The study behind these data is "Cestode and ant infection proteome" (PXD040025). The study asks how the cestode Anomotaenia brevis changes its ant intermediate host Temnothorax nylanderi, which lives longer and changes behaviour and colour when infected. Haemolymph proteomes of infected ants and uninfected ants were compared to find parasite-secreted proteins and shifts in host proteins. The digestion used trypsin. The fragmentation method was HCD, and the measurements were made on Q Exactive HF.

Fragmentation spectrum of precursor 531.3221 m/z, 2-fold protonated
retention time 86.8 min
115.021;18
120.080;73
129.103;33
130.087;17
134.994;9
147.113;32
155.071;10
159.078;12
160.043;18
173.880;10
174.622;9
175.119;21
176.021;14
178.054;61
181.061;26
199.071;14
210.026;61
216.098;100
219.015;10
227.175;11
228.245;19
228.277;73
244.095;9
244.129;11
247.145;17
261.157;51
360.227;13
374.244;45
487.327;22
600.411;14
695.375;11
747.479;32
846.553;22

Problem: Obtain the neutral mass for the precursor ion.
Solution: 1060.630 Da, obtained as 2 × (m/z − 1.00728).

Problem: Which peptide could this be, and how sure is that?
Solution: SQVFLLLNK
Confidence: 0.99

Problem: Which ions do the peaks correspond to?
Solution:
| m/z | ion |
|---|---|
| 216.10 | b2 |
| 120.08 | imm(F) |
| 261.16 | y2 |
| 374.24 | y3 |
| 129.10 | y1-H2O |
| 147.11 | y1 |
| 747.48 | y6 |
| 487.33 | y4 |
| 846.55 | y7 |
| 247.15 | int. VF |
| 130.09 | y1-NH3 |
| 600.41 | y5 |
| 199.07 | b2-NH3 |
| 360.23 | int. VFL |
| 244.13 | y2-NH3 |
| 227.18 | int. LL |